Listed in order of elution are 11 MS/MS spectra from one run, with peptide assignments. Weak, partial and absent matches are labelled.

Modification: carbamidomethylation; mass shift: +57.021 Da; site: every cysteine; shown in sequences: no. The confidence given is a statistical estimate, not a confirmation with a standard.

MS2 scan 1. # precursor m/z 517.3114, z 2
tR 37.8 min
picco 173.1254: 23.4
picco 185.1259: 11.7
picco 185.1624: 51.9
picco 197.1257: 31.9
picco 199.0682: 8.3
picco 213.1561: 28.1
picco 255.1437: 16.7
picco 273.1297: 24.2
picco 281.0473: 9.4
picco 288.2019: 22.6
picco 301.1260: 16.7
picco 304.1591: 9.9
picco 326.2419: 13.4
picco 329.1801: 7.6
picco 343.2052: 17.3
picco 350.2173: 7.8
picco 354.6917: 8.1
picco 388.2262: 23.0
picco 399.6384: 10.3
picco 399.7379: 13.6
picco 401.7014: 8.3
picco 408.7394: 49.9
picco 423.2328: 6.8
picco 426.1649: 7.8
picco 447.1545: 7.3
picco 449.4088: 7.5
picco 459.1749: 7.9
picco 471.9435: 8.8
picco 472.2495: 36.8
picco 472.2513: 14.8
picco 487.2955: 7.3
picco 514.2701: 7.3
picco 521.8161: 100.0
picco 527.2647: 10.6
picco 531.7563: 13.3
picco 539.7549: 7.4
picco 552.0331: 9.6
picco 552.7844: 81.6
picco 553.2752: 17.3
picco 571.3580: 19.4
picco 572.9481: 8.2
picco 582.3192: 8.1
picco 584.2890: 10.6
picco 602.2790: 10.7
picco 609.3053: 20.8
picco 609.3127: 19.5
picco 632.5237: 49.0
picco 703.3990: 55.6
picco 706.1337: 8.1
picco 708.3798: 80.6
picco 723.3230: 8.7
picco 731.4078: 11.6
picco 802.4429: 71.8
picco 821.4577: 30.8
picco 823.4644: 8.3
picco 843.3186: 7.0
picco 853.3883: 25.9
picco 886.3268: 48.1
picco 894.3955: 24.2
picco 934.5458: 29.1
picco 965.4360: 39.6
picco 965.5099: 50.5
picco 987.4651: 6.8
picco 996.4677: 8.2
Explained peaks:
185.1624	a2
213.1561	b2
255.1437	y2-NH3
326.2419	b3
343.2052	y3
350.2173	internal IVH
354.6917	y6++
472.2513	y4
609.3127	y5
708.3798	y6
821.4577	y7
934.5458	y8
First choice: VIIVHEAPR
Reliability: confident

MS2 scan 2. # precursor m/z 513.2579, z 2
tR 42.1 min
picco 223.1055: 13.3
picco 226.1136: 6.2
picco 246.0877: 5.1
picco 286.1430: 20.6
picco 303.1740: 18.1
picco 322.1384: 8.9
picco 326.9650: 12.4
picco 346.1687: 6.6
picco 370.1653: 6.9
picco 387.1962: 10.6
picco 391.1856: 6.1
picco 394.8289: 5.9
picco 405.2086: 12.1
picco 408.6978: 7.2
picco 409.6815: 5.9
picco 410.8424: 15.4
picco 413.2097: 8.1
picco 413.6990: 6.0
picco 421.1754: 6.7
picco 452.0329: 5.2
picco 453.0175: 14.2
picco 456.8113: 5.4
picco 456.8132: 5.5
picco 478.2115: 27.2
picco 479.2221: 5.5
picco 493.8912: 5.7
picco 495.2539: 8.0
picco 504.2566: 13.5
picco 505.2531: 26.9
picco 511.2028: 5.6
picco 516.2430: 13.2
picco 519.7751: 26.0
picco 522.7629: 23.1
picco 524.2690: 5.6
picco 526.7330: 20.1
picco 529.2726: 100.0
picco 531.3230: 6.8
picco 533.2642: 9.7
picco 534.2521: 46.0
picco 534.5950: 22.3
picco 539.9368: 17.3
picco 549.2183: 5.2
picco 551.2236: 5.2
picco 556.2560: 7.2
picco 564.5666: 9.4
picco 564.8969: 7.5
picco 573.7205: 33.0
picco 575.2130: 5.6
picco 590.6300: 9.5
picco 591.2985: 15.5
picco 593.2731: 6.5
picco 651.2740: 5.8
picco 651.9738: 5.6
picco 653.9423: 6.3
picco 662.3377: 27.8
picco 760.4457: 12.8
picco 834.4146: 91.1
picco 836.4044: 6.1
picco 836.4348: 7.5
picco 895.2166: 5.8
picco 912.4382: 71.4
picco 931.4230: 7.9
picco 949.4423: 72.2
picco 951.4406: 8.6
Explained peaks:
391.1856	y3
413.2097	y7++
478.2115	y4
504.2566	prec-H2O++
591.2985	y5
662.3377	y6
912.4382	y8
First choice: ISYALSEDK
Reliability: confident

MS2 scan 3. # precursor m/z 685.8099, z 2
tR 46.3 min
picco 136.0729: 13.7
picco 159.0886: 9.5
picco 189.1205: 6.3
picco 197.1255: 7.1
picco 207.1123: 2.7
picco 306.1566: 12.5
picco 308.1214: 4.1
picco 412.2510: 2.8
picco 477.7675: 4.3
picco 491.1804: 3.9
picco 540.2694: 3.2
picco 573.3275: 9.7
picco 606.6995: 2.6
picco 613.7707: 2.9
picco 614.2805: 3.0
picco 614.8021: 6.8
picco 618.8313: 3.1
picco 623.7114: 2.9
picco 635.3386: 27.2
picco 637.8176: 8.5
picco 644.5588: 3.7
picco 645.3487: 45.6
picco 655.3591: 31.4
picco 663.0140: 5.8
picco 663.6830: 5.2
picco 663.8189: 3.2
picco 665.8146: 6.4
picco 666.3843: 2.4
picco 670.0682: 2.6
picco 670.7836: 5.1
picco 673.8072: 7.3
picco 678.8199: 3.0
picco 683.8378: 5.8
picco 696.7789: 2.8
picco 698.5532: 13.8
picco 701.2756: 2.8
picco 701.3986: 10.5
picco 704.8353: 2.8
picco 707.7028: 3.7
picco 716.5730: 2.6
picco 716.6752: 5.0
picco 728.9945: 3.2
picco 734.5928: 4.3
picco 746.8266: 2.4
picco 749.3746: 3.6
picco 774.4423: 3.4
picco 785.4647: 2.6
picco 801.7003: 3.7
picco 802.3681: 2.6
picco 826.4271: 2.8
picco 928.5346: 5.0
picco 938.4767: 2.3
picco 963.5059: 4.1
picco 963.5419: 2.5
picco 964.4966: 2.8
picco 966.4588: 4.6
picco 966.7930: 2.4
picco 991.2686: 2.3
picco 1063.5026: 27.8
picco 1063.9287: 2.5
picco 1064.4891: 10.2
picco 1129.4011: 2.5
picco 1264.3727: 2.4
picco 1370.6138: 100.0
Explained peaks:
136.0729	imm Y
308.1214	b3
573.3275	y5
613.7707	y10++
966.4588	y8
1063.5026	y9
1370.6138	prec
First choice: SGYPDYDPVTEK
Reliability: fairly confident

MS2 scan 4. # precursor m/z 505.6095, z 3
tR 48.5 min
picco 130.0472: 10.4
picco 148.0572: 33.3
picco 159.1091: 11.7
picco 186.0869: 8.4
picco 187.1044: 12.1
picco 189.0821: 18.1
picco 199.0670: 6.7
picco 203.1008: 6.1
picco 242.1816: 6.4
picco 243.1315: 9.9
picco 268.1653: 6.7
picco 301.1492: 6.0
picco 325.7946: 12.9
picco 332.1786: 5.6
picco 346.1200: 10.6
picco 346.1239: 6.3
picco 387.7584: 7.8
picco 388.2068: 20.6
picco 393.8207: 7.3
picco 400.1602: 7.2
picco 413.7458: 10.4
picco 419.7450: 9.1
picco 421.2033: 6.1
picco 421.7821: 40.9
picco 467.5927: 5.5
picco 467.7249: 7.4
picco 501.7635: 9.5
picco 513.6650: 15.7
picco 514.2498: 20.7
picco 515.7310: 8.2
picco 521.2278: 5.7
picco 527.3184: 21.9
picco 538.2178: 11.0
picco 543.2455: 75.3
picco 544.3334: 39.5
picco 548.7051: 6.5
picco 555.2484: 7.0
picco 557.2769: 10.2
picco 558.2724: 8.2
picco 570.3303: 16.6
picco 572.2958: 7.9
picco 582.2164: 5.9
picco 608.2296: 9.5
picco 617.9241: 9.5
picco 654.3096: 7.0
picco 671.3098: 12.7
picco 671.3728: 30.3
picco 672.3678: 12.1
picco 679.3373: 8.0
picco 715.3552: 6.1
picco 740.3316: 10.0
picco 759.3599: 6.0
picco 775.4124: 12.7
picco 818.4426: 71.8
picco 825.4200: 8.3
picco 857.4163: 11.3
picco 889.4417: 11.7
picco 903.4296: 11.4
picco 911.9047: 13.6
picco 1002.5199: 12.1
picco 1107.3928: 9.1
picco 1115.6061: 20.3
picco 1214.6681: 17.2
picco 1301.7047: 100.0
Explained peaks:
203.1008	y3++
301.1492	b4
467.5927	y12+++
501.7635	y8++
889.4417	y7
1002.5199	y8
1115.6061	y9
1214.6681	y10
1301.7047	y11
First choice: GGVSVLLVDRNEEK
Reliability: fairly confident

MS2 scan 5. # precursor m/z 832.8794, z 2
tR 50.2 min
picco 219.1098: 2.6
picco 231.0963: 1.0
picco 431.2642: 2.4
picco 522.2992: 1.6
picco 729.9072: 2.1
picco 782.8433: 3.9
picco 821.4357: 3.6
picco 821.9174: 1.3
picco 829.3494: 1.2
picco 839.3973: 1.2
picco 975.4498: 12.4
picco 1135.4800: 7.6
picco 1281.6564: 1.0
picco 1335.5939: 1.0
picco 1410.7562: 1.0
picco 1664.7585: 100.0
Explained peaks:
975.4498	y8
1135.4800	y9
1335.5939	y11
1664.7585	prec
First choice: VTESLCPICVDDEK
Reliability: tentative

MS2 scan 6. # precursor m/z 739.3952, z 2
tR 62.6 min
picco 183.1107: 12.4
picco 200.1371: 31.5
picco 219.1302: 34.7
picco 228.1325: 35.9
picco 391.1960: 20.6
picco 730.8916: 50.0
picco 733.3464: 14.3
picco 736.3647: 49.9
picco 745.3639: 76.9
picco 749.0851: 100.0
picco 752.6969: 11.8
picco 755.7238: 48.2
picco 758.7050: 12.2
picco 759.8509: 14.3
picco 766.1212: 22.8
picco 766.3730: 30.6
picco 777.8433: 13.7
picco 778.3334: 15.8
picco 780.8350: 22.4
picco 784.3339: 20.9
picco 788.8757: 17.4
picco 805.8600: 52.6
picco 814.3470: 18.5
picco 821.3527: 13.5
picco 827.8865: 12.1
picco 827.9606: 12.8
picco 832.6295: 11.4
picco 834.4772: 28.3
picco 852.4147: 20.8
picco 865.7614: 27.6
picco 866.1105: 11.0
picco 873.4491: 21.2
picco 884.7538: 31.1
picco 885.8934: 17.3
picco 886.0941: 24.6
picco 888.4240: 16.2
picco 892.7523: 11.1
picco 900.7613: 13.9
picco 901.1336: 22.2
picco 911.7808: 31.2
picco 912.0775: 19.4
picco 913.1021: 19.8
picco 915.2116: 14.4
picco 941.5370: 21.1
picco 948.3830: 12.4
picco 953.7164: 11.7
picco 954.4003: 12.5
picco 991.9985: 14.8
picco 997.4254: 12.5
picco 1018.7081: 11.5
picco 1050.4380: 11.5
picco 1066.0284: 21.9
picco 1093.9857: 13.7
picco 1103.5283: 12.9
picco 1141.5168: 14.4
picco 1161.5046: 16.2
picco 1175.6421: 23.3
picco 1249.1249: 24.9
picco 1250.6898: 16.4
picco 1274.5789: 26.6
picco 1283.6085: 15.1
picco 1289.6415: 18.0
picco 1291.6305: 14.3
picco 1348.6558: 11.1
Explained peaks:
200.1371	a2
228.1325	b2
730.8916	prec-NH3++
834.4772	y7
First choice: QVTDTVGEIIQFK
Reliability: tentative

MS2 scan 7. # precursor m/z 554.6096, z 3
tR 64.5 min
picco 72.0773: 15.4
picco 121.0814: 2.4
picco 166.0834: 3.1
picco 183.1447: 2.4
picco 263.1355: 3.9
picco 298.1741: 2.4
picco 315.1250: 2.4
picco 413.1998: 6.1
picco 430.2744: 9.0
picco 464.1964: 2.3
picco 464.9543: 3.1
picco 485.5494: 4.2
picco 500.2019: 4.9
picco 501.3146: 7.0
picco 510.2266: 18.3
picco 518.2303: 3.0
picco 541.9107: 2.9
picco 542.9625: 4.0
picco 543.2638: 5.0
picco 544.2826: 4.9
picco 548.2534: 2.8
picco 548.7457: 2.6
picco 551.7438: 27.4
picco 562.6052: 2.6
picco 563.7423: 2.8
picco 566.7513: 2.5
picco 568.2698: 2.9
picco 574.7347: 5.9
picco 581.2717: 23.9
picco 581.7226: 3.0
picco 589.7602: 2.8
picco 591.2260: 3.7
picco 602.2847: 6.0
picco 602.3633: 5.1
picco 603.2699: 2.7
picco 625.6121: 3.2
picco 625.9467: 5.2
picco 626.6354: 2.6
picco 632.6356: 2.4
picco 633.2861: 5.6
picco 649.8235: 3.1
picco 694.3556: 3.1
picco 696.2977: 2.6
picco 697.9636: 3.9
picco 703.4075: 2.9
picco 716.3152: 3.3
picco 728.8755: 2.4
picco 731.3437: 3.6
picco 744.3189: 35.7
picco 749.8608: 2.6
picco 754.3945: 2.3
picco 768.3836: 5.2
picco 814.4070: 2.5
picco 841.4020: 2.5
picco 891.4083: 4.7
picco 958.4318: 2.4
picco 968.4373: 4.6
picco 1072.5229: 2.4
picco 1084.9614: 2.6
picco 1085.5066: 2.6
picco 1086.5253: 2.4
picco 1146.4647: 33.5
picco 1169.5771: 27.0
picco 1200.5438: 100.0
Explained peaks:
315.1250	b3
430.2744	y4
501.3146	y5
602.3633	y6
703.4075	y7
First choice: ANEALEMAETTAAAIR
Reliability: fairly confident

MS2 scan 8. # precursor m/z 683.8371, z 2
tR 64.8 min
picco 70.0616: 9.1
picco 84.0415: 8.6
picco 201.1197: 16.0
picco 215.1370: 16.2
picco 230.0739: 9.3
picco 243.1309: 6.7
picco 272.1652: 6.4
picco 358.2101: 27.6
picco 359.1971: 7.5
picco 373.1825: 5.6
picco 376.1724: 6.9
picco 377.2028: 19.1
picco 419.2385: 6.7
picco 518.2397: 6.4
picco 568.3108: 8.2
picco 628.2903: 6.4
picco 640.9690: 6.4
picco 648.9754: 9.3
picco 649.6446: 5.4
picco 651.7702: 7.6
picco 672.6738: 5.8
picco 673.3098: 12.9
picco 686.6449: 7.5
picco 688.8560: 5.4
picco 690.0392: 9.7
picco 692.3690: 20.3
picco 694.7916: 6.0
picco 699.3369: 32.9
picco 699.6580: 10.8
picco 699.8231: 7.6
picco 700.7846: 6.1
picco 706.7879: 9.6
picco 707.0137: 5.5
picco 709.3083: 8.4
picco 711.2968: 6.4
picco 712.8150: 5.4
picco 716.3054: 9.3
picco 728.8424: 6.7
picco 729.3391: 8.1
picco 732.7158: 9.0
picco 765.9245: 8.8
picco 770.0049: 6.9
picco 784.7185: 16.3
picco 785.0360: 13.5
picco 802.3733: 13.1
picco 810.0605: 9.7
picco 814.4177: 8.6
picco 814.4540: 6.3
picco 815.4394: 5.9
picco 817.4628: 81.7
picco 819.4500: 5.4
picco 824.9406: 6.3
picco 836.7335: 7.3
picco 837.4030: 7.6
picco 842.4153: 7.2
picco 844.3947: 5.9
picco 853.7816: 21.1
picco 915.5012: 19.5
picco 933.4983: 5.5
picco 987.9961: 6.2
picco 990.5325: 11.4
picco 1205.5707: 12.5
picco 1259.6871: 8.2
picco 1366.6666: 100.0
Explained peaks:
230.0739	b2
990.5325	y9
1366.6666	prec
First choice: NDFSEIVNMGLK
Reliability: tentative

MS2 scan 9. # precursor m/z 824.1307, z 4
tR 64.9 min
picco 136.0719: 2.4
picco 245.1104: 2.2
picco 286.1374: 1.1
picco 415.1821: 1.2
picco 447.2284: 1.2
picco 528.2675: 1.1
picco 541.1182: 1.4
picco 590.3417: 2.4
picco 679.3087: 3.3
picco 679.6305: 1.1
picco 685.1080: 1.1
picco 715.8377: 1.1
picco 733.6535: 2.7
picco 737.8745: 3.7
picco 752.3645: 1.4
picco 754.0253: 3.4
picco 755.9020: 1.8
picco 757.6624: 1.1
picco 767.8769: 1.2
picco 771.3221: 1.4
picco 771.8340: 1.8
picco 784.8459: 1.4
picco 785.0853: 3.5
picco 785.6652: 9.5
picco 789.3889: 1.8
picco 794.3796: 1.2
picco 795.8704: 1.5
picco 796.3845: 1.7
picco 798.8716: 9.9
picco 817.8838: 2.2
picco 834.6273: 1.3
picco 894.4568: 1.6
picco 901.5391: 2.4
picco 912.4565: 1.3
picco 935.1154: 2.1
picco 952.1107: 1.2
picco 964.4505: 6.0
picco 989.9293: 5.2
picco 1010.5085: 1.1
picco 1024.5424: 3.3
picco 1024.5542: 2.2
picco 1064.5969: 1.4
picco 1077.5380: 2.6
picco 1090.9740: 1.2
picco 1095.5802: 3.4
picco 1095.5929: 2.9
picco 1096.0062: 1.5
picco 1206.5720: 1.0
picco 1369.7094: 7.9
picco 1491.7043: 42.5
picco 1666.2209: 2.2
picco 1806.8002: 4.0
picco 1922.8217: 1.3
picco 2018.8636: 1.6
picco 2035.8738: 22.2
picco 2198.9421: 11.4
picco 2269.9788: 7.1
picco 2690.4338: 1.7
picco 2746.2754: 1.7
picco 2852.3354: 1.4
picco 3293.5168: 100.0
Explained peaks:
715.8377	y12++
733.6535	y20+++
794.3796	b7-H2O
817.8838	y14++
989.9293	y18++
1024.5424	b9
1090.9740	y20-H2O++
1095.5802	b10
1806.8002	y16
2018.8636	y19-NH3
2035.8738	y19
2198.9421	y20
2269.9788	y21
3293.5168	prec
First choice: WANPELTVIAYGGDGDGFNEGTQHFYHAAR
Reliability: tentative

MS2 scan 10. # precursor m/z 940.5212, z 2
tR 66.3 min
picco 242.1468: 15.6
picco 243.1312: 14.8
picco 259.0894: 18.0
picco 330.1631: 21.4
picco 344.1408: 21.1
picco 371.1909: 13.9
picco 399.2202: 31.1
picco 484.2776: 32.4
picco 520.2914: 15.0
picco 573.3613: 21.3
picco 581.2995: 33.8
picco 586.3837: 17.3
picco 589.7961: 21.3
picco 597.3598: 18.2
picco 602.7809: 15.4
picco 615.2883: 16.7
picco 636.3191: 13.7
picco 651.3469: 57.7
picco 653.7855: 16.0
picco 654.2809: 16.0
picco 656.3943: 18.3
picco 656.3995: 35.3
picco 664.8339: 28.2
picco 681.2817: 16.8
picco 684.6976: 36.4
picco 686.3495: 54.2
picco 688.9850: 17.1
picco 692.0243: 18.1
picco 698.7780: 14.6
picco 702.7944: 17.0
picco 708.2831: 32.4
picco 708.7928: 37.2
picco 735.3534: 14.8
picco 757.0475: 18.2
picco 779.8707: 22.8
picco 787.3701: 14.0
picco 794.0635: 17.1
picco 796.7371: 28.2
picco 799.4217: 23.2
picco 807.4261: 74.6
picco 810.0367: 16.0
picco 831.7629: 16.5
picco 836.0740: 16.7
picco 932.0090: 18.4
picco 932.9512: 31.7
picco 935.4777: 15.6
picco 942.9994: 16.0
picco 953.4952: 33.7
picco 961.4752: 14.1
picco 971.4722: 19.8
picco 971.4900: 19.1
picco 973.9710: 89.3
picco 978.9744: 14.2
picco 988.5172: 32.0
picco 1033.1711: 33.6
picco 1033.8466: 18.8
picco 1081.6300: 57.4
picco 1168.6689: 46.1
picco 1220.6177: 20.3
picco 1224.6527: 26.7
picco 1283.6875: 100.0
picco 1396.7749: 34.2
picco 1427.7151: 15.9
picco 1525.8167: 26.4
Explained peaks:
242.1468	b3
371.1909	internal GAIE
484.2776	b5
597.3598	b6
656.3995	y6
799.4217	b8
932.0090	prec-NH3++
1081.6300	y10
1168.6689	y11
1224.6527	b12
1283.6875	y12
1396.7749	y13
1525.8167	y14
First choice: IGAIEIDSPNLTPEAVLK
Reliability: fairly confident

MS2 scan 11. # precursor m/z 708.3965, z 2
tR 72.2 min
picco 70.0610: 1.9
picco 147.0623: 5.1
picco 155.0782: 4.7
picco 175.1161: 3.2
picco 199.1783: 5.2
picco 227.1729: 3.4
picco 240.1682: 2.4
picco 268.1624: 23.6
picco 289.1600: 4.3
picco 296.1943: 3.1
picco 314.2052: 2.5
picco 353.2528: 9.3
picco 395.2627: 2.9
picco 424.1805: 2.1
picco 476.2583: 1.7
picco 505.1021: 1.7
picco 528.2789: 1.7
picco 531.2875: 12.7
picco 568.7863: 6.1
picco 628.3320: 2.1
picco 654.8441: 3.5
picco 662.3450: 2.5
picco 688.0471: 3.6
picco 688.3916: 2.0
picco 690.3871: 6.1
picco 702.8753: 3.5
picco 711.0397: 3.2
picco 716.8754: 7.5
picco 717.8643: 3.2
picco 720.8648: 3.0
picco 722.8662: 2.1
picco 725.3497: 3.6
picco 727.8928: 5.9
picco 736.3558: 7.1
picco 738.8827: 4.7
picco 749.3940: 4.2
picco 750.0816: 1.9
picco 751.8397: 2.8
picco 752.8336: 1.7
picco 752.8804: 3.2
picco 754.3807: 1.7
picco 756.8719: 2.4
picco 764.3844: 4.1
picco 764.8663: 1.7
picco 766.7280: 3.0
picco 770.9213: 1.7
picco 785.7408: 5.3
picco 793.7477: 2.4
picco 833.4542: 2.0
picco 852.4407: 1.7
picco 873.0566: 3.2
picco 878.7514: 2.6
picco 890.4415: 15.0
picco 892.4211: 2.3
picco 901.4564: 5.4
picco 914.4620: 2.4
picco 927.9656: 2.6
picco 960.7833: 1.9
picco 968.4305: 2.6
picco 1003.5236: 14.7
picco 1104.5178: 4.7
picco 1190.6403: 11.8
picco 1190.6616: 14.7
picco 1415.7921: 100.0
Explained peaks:
175.1161	y1
199.1783	a2
227.1729	b2
296.1943	b3-H2O
314.2052	b3
395.2627	b4-H2O
476.2583	y4
890.4415	y8
1003.5236	y9
First choice: LISVLGDIEFGPR
Reliability: fairly confident

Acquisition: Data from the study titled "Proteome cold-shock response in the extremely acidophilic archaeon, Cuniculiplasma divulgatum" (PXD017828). Source organism: Cuniculiplasma divulgatum. The study asks how the acidophilic archaeon Cuniculiplasma divulgatum responds to a short cold shock. Triplicate exponential cultures grown at 37 °C were split; one half was placed at 0 °C for 3 h while the other half stayed at 37 °C, and intracellular proteomes were compared by label-free quantification. Proteins were subjected to digestion with trypsin.